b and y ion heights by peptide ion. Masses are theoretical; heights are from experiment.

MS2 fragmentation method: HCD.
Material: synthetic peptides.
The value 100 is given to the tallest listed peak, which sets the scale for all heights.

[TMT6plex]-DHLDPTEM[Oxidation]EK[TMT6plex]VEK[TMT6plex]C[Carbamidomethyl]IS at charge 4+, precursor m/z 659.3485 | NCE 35
1) (106.05 1) = y1
2) (110.07 10) = immonium H
3) (241.63 18) = b2^2+
4) (298.17 6) = b3^2+
5) (345.20 23) = b1
6) (355.69 100) = b4^2+
7) (404.21 4) = b5^2+
8) (454.74 2) = b6^2+
9) (482.26 59) = b2
10) (519.26 2) = b7^2+
11) (592.78 1) = b8^2+
12) (595.34 10) = b3
13) (642.34 6) = y12^3+
14) (661.40 8) = y7^2+
15) (710.37 47) = b4
16) (725.92 7) = y8^2+
17) (736.42 7) = y4
18) (799.44 5) = y9^2+
19) (863.96 4) = y10^2+
20) (865.47 7) = y5
21) (908.47 1) = b6
22) (914.48 2) = y11^2+
23) (963.01 5) = y12^2+
24) (964.53 5) = y6

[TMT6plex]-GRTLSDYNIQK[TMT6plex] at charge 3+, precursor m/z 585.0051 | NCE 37
1) (222.15 2) = b2^2+
2) (272.67 1) = b3^2+
3) (372.73 3) = b5^2+
4) (376.28 33) = y1
5) (430.25 100) = b6^2+
6) (504.33 51) = y2
7) (511.78 10) = b7^2+
8) (568.80 50) = b8^2+
9) (617.42 20) = y3
10) (625.34 10) = b9^2+
11) (689.37 8) = b10^2+
12) (731.46 14) = y4
13) (744.46 2) = b5
14) (859.48 23) = b6
15) (894.52 28) = y5
16) (1009.55 2) = y6
17) (1022.55 5) = b7
18) (1096.58 3) = y7
19) (1136.59 19) = b8
20) (1249.67 2) = b9
21) (1377.73 2) = b10

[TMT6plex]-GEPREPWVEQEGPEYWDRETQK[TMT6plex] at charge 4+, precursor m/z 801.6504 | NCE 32
1) (416.23 60) = b2
2) (445.77 60) = y5^2+
3) (655.34 20) = b9^2+
4) (677.85 40) = y8^2+
5) (783.89 40) = b11^2+
6) (790.90 40) = y10^2+
7) (819.41 60) = y11^2+
8) (925.45 40) = b14^2+
9) (930.12 100) = y20^3+
10) (947.96 20) = y13^2+
11) (1012.48 20) = y14^2+

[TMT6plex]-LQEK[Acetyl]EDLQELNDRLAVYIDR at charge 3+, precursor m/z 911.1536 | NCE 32
1) (175.12 100) = y1
2) (290.15 6) = y2
3) (343.25 45) = b1
4) (385.73 4) = b4^2+
5) (471.31 13) = b2
6) (503.30 69) = y8^2+
7) (564.31 14) = b7^2+
8) (566.29 7) = y4
9) (600.36 13) = b3
10) (665.36 7) = y5
11) (674.37 26) = y11^2+
12) (692.86 9) = b9^2+
13) (736.40 6) = y6
14) (770.46 12) = b4
15) (849.48 8) = y7
16) (859.47 96) = y14^2+
17) (899.50 18) = b5
18) (916.98 10) = y15^2+
19) (941.99 8) = b13^2+
20) (981.50 7) = y16^2+
21) (1014.53 54) = b6
22) (1034.05 7) = b15^2+
23) (1066.55 18) = y17^2+
24) (1083.58 12) = b16^2+
25) (1127.61 7) = b7
26) (1165.12 11) = b17^2+
27) (1195.10 17) = y19^2+
28) (1255.67 6) = b8
29) (1279.17 53) = b19^2+
30) (1384.72 7) = b9

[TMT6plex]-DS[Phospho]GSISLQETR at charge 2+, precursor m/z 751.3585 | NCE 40
1) (175.12 65) = y1
2) (276.17 100) = y2
3) (345.20 72) = b1
4) (405.21 7) = y3
5) (512.20 6) = b2
6) (533.27 10) = y4
7) (656.25 7) = b4
8) (733.38 17) = y6
9) (846.47 7) = y7
10) (933.50 4) = y8
11) (990.52 20) = y9

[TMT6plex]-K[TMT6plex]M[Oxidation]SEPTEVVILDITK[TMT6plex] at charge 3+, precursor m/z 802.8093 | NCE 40
1) (294.22 4) = b1^2+
2) (367.74 1) = b2^2+
3) (376.28 41) = y1
4) (411.25 2) = b3^2+
5) (475.77 21) = b4^2+
6) (477.32 59) = y2
7) (524.30 4) = b5^2+
8) (574.82 13) = b6^2+
9) (587.43 7) = b1
10) (590.41 51) = y3
11) (639.34 100) = b7^2+
12) (688.88 52) = b8^2+
13) (705.43 52) = y4
14) (738.41 22) = b9^2+
15) (794.95 2) = b10^2+
16) (818.52 46) = y5
17) (931.60 26) = y6
18) (950.54 7) = b4
19) (1030.67 11) = y7
20) (1129.74 2) = y8
21) (1277.68 5) = b7
22) (1376.75 2) = b8
23) (1456.88 1) = y11